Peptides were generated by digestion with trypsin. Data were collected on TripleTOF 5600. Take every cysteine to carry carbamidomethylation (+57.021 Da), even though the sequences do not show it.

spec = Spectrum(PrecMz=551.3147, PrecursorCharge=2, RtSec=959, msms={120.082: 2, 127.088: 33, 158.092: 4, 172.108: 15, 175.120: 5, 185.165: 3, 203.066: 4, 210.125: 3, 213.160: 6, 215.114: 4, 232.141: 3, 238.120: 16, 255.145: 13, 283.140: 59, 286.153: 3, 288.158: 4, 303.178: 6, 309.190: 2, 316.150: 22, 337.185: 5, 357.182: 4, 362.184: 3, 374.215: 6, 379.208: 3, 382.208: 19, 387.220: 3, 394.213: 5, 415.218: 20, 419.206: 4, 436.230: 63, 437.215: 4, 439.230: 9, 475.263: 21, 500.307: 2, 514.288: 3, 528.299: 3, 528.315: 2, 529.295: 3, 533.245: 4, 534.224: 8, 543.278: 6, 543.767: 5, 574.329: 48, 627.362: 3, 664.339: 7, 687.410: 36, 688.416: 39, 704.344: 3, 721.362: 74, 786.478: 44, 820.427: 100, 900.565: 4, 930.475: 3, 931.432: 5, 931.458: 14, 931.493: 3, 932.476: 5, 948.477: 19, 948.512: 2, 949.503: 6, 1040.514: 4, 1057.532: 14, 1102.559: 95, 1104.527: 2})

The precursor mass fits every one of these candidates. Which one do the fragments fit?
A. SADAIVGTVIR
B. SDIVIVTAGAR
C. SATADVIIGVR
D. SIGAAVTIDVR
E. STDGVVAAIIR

(B)

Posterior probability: 0.98
Labelled peaks:
ion	m/z
y1-NH3	158.092
y1	175.120
b2	203.066
y3-NH3	286.153
a3	288.158
y3	303.178
b3	316.150
y4-NH3	357.182
y4	374.215
a4	387.220
b4	415.218
y5	475.263
a5	500.307
b5	528.299
y6	574.329
b6	627.362
y7	687.410
y8	786.478